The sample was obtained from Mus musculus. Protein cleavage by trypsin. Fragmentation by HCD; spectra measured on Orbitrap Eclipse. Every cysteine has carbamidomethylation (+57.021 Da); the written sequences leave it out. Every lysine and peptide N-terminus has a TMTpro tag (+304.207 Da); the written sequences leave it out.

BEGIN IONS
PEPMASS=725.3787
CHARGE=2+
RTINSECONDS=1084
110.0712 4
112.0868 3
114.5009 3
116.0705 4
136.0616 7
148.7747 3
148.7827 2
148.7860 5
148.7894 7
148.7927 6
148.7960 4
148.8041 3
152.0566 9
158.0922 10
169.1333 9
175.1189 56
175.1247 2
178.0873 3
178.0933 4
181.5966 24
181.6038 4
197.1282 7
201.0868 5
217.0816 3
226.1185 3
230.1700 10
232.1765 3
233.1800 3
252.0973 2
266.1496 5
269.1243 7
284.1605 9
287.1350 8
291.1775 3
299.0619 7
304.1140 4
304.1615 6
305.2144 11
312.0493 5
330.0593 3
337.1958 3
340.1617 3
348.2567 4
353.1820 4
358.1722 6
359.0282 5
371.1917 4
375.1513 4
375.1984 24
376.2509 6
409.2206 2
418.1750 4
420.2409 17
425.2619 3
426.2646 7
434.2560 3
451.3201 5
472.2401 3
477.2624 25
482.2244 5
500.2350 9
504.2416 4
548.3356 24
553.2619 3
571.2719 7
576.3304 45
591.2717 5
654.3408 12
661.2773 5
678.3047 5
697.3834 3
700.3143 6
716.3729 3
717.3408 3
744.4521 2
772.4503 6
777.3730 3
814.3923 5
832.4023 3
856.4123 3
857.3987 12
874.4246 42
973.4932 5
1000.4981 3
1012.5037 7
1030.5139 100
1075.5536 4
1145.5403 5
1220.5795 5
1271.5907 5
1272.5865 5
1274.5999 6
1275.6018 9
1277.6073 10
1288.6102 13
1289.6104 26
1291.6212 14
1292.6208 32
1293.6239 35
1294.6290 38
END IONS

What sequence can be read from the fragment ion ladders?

The precursor ion (m/z 725.3787, charge 2+) has a neutral mass of 1448.743 Da.

With water plus a proton (19.018) as the starting point, the y ladder from the C-terminus reads:
y1 175.1189: +156.1011 = R
y2 304.1615: +129.0426 = E
y3 375.1984: +71.0369 = A
y4 504.2416: +129.0432 = E
y5 591.2717: +87.0301 = S
y6 678.3047: +87.0330 = S
y7 777.3730: +99.0683 = V
y8 874.4246: +97.0516 = P
y9 973.4932: +99.0686 = V
y10 1030.5139: +57.0207 = G
From: last y ion; to: whole peptide (MH+); difference: 419.24 = D with the terminal +304.21

b ions, from the N-terminus, starting at a proton (1.007):
b1 420.2409: +419.2336 = D with the terminal +304.21
b2 477.2624: +57.0215 = G
b3 576.3304: +99.0680 = V
b5 772.4503: +196.1199 = a gap consistent with P + V
b ion 1075.5536: +303.1033 = residues left unassigned
Gap from the last b ion to MH+ - H2O: 356.19 = residues left unassigned

DGVPVSSEAER matches; calculated mass 1448.743 Da.

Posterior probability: 99%
What each peak is: 1030.5139 is y10 | 175.1189 is y1 | 576.3304 is b3 | 874.4246 is y8 | 477.2624 is b2 | 375.1984 is y3 | 548.3356 is a3 | 420.2409 is b1 | 857.3987 is y8-NH3 | 305.2144 is tag ion | 158.0922 is y1-NH3 | 284.1605 is int PVS | 500.2350 is int PVSSE | 169.1333 is int VP-CO | 287.1350 is y2-NH3 | 571.2719 is int PVSSEA | 1012.5037 is y10-H2O | 197.1282 is int VP | 772.4503 is b5 | 358.1722 is y3-NH3 | 304.1615 is y2 | 591.2717 is y5 | 266.1496 is int PVS-H2O | 678.3047 is y6 | 973.4932 is y9 | 201.0868 is int EA | 661.2773 is y6-NH3 | 504.2416 is y4 | 371.1917 is int PVSS | 375.1513 is int SSEA | 304.1140 is int SSE | 1075.5536 is b8 | 856.4123 is y8-H2O | 716.3729 is p-H2O^2 | 112.0868 is Imm-R-NH3 | 777.3730 is y7 | 217.0816 is int SE | 744.4521 is a5